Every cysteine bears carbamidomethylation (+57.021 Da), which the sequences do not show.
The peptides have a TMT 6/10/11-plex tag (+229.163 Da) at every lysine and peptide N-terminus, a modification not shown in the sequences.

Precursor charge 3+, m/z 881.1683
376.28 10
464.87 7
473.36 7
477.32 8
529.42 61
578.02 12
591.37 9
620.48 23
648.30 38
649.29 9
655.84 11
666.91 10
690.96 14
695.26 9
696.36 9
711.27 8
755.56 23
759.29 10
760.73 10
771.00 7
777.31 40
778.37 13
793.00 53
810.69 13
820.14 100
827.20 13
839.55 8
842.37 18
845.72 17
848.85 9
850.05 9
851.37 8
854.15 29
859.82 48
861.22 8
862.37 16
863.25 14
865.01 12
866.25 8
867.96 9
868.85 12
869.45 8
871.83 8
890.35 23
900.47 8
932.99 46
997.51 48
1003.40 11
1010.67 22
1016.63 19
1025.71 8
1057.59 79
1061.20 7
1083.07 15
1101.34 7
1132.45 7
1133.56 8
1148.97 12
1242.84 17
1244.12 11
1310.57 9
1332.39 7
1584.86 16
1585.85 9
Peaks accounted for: 376.28 is y(1), 477.32 is y(2), 591.37 is y(3), 648.30 is y(4), 777.31 is y(5), 890.35 is y(6), 1003.40 is y(7), 1132.45 is y(8), 1584.86 is y(12), 793.00 is y(12)^2, 1148.97 is y(16)^2, 464.87 is b(4)^2, 1057.59 is b(5), 529.42 is b(5)^2, 578.02 is b(6)^2, 690.96 is b(8)^2, 755.56 is b(9)^2, 820.14 is b(10)^2, 932.99 is b(12)^2, 997.51 is b(13)^2, 1083.07 is b(15)^2, 1133.56 is b(16)^2, 759.29 is y(5)-H2O, 867.96 is b(11)-NH3^2 or b(11)-H2O^2, 649.29 is y(4) 13C, 778.37 is y(5) 13C, 1585.85 is y(12) 13C
Best candidate: DLKLEPPEEEIIEGNTK (prob. 0.99)
Modified residues: only the fixed ones; Monoisotopic mass: 2640.4830 Da; Error: +0.0 ppm; Explained intensity: 60%; Backbone bonds with an ion: 13 of 16; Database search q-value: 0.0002; Measured neutral mass: 2640.483 Da; Order not fixed by the main ion series: L2-L4, P7-E8

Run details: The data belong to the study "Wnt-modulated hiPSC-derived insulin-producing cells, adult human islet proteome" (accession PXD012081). This sample is of Homo sapiens origin. Sample conditions: run type: fraction series; material: hiPSC-derived pancreatic endocrine cells and adult pancreatic islets (mixed in TMT pool); extract: basic pH reversed-phase peptide fraction. Peptides were produced with trypsin as the protease. Instrument = Orbitrap Fusion; fragmentation = CID. MS2 resolution: low (0.5 m/z tolerance).